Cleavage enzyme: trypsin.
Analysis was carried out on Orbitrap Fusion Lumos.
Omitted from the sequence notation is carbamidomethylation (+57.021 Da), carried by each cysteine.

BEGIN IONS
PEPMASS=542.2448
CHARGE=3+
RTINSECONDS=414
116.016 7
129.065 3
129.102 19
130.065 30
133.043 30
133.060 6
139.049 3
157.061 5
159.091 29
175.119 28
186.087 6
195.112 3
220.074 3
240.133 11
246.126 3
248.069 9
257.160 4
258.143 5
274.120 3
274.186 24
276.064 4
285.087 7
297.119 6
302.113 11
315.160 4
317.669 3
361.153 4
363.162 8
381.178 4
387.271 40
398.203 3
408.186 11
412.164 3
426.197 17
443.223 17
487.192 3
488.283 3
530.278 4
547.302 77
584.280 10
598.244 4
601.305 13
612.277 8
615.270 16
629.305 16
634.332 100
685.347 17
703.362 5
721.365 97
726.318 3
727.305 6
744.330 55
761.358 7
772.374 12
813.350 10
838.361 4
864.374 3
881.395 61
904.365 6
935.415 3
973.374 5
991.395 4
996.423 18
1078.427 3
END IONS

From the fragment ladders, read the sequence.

Precursor m/z 542.2448, charge 3+, neutral mass 1623.713 Da.

y series read C-terminus first; origin at water plus a proton (19.018):
y1 175.119: +156.101 = R
y2 274.186: +99.067 = V
y3 387.271: +113.085 = L/I
y4 547.302: +160.031 = C(+57.02)
y5 634.332: +87.030 = S
y6 721.365: +87.033 = S
y7 881.395: +160.030 = C(+57.02)
y8 996.423: +115.028 = D
What remains between the final y ion and the whole peptide (MH+)? 628.30 = an open gap

Starting from a proton (1.007), the b series reads from the N-terminus:
b2 258.143: +257.136 = tentatively A + W, or E + K, or R + T, order unknown
b4 443.223: +185.080 = tentatively A + N, or G + Q, order unknown
b5 629.305: +186.082 = W
b6 744.330: +115.025 = D
b7 904.365: +160.035 = C(+57.02)
b8 991.395: +87.030 = S
b9 1078.427: +87.032 = S

Reading, N- to C-terminus: <257.136><185.080>WDCSSCLVR (unresolved stretches are given as masses). Any L could be I.

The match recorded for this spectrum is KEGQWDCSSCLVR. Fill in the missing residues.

KE accounts for the 257.136 gap (calc. 257.138).
GQ accounts for the 185.080 gap (calc. 185.080).
Peptide mass: 1623.713 Da (calculated).

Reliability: 99%
Matched peaks: {"175.119": "y1 +R", "274.186": "y2 +V", "387.271": "y3 +L", "547.302": "y4 +C", "634.332": "y5 +S", "317.669": "y5^2", "721.365": "y6 +S", "881.395": "y7 +C", "996.423": "y8 +D", "258.143": "b2 +KE", "443.223": "b4 +GQ", "629.305": "b5 +W", "744.330": "b6 +D", "904.365": "b7 +C", "991.395": "b8 +S", "1078.427": "b9 +S", "257.160": "y2-NH3", "530.278": "y4-NH3", "703.362": "y6-H2O", "864.374": "y7-NH3", "240.133": "b2-H2O", "426.197": "b4-NH3", "612.277": "b5-NH3", "726.318": "b6-H2O", "727.305": "b6-NH3", "973.374": "b8-H2O", "487.192": "b8-H2O^2", "601.305": "a5", "186.087": "internal GQ", "220.074": "internal CS-CO", "246.126": "internal CL-CO", "248.069": "internal CS", "274.120": "internal CL", "276.064": "internal DC", "302.113": "internal WD", "361.153": "internal SCL", "133.043": "imm. C(cam)", "159.091": "imm. W"}